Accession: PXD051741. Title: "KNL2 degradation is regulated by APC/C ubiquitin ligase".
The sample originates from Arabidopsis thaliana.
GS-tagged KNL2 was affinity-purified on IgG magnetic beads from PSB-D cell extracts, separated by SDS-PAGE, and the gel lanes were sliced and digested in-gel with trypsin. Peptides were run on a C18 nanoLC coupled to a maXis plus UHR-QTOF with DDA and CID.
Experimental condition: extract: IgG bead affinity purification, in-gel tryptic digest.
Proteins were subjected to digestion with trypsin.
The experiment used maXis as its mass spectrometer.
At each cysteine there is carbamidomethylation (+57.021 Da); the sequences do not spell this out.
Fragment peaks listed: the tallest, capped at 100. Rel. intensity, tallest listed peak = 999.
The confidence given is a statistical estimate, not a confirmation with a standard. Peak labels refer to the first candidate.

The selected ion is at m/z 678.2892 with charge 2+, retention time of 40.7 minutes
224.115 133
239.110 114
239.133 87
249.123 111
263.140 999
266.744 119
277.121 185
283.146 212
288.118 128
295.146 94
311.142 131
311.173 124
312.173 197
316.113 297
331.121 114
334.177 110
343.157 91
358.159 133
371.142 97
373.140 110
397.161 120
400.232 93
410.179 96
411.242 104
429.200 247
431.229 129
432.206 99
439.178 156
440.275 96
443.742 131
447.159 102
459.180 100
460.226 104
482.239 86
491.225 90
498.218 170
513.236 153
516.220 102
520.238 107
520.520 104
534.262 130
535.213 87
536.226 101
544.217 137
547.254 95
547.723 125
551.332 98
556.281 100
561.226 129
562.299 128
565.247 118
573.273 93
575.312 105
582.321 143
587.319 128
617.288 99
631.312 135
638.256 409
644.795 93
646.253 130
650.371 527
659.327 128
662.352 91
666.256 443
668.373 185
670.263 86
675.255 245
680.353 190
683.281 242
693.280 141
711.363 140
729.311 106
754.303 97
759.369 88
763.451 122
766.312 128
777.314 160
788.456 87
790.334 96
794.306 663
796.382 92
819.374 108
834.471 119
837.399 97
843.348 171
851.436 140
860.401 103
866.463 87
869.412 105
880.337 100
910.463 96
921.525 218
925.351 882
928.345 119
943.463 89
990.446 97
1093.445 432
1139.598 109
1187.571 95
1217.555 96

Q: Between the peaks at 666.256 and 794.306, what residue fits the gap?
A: The two peaks differ by 128.050; this matches glutamine (Q), residue mass 128.059.

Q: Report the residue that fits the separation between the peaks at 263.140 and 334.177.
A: Subtraction gives 71.037, which matches the residue mass of alanine (A) (71.037).

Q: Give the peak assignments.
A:
y2 263.140
y3 334.177
y4 431.229
internal DYHQ 544.217
a5 638.256
b5 666.256
a6 766.312
b6 794.306
b7 925.351
y8 990.446
b9 1093.445

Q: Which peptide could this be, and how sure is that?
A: {"SYDYHQMPAPF": 0.99}